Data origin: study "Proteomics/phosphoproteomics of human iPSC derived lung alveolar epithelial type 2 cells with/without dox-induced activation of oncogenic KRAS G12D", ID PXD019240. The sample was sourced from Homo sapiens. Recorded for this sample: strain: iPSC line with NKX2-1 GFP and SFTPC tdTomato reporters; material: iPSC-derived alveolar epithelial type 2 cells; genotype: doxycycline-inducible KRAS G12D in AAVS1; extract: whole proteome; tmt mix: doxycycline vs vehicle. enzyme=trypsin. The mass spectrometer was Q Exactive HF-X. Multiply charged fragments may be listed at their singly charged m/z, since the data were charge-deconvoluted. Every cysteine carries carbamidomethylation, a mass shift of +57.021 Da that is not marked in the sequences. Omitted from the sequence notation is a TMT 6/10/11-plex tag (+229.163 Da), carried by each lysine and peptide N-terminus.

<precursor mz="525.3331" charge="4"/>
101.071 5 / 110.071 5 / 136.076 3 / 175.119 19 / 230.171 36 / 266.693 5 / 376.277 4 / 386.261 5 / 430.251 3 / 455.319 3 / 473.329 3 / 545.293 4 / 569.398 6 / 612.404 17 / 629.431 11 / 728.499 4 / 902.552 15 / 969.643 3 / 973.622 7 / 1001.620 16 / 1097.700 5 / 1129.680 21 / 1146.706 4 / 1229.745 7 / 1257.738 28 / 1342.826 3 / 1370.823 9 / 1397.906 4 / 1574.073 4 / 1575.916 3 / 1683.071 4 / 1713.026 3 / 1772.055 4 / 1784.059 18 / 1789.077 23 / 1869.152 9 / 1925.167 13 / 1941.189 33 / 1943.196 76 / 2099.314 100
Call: WEKVQQLVPKR
Match probability: 99%
PTMs: only the fixed ones | Formula: C89[13C]12H167N22[15N]3O22 | Precursor error: +0.1 ppm | Cleavages seen: 10 of 10 | Observed mass: 2097.303 Da | Order not fixed by the main ion series: none
Assigned peaks: 175.119 y1 +R | 266.693 y2^2 +K | 629.431 y3 +P | 728.499 y4 +V | 969.643 y6 +QL | 1097.700 y7 +Q | 1683.071 y10 +EKV | 545.293 b2 +WE | 902.552 b3 +K | 1001.620 b4 +V | 1129.680 b5 +Q | 1257.738 b6 +Q | 1370.823 b7 +L | 612.404 y3-NH3 | 973.622 a4 | 1229.745 a6 | 1342.826 a7 | 101.071 imm. Q | 230.171 tag ion